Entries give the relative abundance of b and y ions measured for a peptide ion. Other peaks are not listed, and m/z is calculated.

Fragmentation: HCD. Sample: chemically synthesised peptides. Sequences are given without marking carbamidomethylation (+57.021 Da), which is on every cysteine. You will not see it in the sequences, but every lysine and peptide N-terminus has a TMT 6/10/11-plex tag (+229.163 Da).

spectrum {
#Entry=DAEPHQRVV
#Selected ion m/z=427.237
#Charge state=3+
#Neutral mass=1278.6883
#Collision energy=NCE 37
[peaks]
ion 118.086: 20 [y1]
ion 217.155: 20 [y2]
ion 319.690: 340 [y5++]
ion 345.197: 370 [b1]
ion 368.217: 170 [y6++]
ion 373.256: 100 [y3]
ion 390.198: 30 [b5++]
ion 416.234: 670 [b2]
ion 501.314: 700 [y4]
ion 545.277: 1000 [b3]
ion 638.373: 450 [y5]
ion 642.330: 110 [b4]
ion 735.426: 150 [y6]
}

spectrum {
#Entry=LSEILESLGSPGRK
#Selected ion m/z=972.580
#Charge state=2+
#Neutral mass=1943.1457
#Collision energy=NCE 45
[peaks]
ion 343.254: 690 [b1]
ion 376.276: 480 [y1]
ion 430.286: 330 [b2]
ion 472.298: 30 [y7++]
ion 559.329: 1000 [b3]
ion 589.398: 20 [y3]
ion 672.413: 390 [b4]
ion 686.451: 200 [y4]
ion 773.483: 50 [y5]
ion 785.497: 230 [b5]
ion 830.505: 120 [y6]
ion 914.540: 230 [b6]
ion 943.589: 70 [y7]
ion 1001.572: 120 [b7]
ion 1030.621: 190 [y8]
ion 1159.663: 80 [y9]
ion 1171.677: 50 [b9]
ion 1272.747: 130 [y10]
ion 1385.831: 50 [y11]
ion 1514.874: 30 [y12]
ion 1601.906: 60 [y13]
}

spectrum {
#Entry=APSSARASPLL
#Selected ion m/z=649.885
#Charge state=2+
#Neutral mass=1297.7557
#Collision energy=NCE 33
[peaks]
ion 132.102: 10 [y1]
ion 245.186: 30 [y2]
ion 301.207: 1000 [b1]
ion 342.239: 210 [y3]
ion 398.260: 10 [b2]
ion 400.235: 160 [b6++]
ion 429.271: 30 [y4]
ion 435.753: 40 [b7++]
ion 479.269: 150 [b8++]
ion 485.292: 20 [b3]
ion 499.785: 30 [y10++]
ion 527.796: 20 [b9++]
ion 572.324: 50 [b4]
ion 584.338: 230 [b10++]
ion 643.361: 40 [b5]
ion 656.409: 10 [y6]
ion 727.446: 10 [y7]
ion 814.478: 10 [y8]
ion 901.510: 20 [y9]
ion 957.531: 20 [b8]
ion 998.563: 630 [y10]
}

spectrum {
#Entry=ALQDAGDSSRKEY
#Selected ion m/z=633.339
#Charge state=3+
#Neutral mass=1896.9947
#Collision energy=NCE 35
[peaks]
ion 182.081: 100 [y1]
ion 301.207: 170 [b1]
ion 414.291: 130 [b2]
ion 499.777: 1000 [y6++]
ion 542.350: 100 [b3]
ion 557.291: 40 [y7++]
ion 615.817: 50 [b10++]
ion 621.320: 940 [y9++]
ion 657.377: 690 [b4]
ion 668.382: 100 [y3]
ion 678.833: 50 [y10++]
ion 728.414: 70 [b5]
ion 742.863: 90 [y11++]
ion 785.435: 50 [b6]
ion 799.405: 90 [y12++]
ion 900.462: 330 [b7]
}

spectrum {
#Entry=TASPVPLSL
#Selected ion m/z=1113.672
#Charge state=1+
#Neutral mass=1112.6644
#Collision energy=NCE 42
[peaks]
ion 132.102: 10 [y1]
ion 219.134: 70 [y2]
ion 331.218: 630 [b1]
ion 332.218: 20 [y3]
ion 402.255: 670 [b2]
ion 429.271: 50 [y4]
ion 489.287: 1000 [b3]
ion 586.340: 90 [b4]
ion 685.408: 120 [b5]
}

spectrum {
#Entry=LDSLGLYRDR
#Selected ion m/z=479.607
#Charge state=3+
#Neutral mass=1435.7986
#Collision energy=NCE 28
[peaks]
ion 175.119: 500 [y1]
ion 458.281: 417 [b2]
ion 490.270: 1000 [y8++]
ion 545.313: 250 [b3]
ion 631.851: 750 [b9++]
ion 715.419: 167 [b5]
}

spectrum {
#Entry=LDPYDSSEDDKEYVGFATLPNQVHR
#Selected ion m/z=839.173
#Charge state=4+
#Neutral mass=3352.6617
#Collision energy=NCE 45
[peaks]
ion 175.119: 300 [y1]
ion 312.178: 100 [y2]
ion 343.254: 200 [b1]
ion 375.704: 40 [y6++]
ion 411.246: 70 [y3]
ion 458.281: 1000 [b2]
ion 539.305: 60 [y4]
ion 555.334: 190 [b3]
ion 653.348: 120 [y5]
ion 718.397: 120 [b4]
ion 750.401: 540 [y6]
ion 751.399: 190 [y13++]
ion 833.424: 280 [b5]
ion 862.425: 60 [b11++]
ion 863.485: 60 [y7]
ion 920.456: 40 [b6]
ion 926.946: 120 [b12++]
ion 964.532: 60 [y8]
ion 1007.488: 20 [b7]
ion 1008.478: 50 [b13++]
ion 1035.569: 30 [y9]
ion 1058.012: 20 [b14++]
ion 1086.523: 20 [b15++]
ion 1136.531: 10 [b8]
ion 1251.558: 20 [b9]
ion 1366.585: 40 [b10]
}

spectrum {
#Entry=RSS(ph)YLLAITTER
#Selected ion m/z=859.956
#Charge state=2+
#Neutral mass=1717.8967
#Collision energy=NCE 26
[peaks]
ion 175.119: 1000 [y1]
ion 304.162: 90 [y2]
ion 386.271: 520 [b1]
ion 405.209: 120 [y3]
ion 473.303: 130 [b2]
ion 506.257: 270 [y4]
ion 515.270: 110 [b6++]
ion 550.789: 170 [b7++]
ion 619.341: 150 [y5]
ion 690.378: 290 [y6]
ion 803.462: 400 [y7]
ion 916.546: 130 [y8]
ion 1029.533: 120 [b6]
ion 1079.609: 530 [y9]
ion 1100.570: 80 [b7]
ion 1333.640: 60 [y11]
ion 1544.792: 70 [b11]
}

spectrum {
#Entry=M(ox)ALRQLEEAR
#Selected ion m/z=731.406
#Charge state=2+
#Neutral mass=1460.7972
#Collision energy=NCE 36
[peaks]
ion 175.119: 390 [y1]
ion 246.156: 1000 [y2]
ion 375.199: 230 [y3]
ion 377.206: 10 [b1]
ion 451.246: 10 [y7++]
ion 504.241: 20 [y4]
ion 507.788: 40 [y8++]
ion 543.307: 110 [y9++]
ion 608.831: 40 [b8++]
ion 617.325: 40 [y5]
ion 644.350: 30 [b9++]
ion 717.428: 10 [b4]
ion 745.384: 80 [y6]
ion 1014.569: 10 [y8]
ion 1085.606: 40 [y9]
ion 1087.613: 40 [b7]
ion 1216.656: 110 [b8]
ion 1287.693: 40 [b9]
}